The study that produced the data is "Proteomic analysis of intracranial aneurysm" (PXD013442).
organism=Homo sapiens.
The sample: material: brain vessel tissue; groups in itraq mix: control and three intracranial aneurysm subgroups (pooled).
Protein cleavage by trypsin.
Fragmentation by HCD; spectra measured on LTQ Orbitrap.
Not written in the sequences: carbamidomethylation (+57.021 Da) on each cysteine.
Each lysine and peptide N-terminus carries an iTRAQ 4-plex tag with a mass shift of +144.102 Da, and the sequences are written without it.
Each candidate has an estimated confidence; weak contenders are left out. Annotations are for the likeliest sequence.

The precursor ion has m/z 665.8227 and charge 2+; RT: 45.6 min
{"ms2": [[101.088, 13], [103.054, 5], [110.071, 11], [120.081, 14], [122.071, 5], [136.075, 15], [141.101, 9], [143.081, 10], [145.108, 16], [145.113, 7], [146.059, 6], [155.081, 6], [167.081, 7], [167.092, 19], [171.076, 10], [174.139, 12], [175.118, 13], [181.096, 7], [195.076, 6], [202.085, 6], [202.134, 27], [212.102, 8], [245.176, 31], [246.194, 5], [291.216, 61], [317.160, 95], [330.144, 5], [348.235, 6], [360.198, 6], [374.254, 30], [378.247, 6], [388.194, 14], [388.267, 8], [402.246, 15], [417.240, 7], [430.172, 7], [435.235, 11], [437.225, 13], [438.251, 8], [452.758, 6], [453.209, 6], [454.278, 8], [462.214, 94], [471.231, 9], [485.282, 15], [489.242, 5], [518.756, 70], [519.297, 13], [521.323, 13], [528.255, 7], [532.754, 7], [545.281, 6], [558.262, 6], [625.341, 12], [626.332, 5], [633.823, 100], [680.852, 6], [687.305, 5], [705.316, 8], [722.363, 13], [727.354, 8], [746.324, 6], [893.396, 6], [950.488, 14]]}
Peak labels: [(120.081, "imm F"), (174.139, "a1"), (202.134, "b1"), (291.216, "y1"), (317.160, "b2"), (374.254, "y2-CH4SO"), (430.172, "internal PNW[+31.9898]"), (438.251, "y2"), (521.323, "y3-CH4SO"), (528.255, "b4"), (633.823, "precursor-CH4SO++"), (746.324, "b5"), (893.396, "b6"), (950.488, "y6-CH4SO")]
Candidate peptides:
1. GDPNW[+31.9898]FM[+15.9949]K | 90%
Monoisotopic mass: 1329.6267 Da
Error: +3.1 ppm
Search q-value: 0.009
Neutral mass: 1329.631 Da
Order not fixed by the main ion series: P3-N4